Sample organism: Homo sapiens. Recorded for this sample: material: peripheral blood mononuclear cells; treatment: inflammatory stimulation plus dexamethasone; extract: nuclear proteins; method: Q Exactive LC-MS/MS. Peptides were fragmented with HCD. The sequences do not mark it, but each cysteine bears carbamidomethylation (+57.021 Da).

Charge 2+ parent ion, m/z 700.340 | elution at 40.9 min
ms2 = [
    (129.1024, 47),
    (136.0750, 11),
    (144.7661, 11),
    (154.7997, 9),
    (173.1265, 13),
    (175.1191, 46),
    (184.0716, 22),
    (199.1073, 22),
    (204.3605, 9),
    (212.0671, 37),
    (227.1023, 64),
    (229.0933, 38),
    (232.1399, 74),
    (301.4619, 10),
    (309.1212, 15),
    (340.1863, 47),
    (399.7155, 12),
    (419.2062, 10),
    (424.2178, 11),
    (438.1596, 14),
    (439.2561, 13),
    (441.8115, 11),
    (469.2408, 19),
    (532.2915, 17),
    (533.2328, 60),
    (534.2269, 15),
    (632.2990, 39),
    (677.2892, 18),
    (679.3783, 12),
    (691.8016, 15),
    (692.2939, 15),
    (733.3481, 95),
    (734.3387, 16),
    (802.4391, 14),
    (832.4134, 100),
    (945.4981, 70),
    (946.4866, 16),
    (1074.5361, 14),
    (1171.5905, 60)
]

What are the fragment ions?
ion	m/z
y1	175.1191
int PE-CO	199.1073
b2-NH3	212.0671
int PE	227.1023
b2	229.0933
y2	232.1399
b3-NH3	309.1212
int PEI	340.1863
b4-NH3	438.1596
int PEIV	439.2561
y5	533.2328
y6	632.2990
y7	733.3481
y8	832.4134
y9	945.4981
y10	1074.5361
y11	1171.5905

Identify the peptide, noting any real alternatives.
1. NNPEIVTVGEDGR (90%)

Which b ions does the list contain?
b2.

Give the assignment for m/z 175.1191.
At m/z 175.1191: y1, corresponding to the last residue (R), charge 1+.

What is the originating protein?
Nucleoporin Nup43 (NUP43, Q8NFH3), residues 140 to 152.

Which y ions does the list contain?
y1, y2, y5, y6, y7, y8, y9, y10 and y11.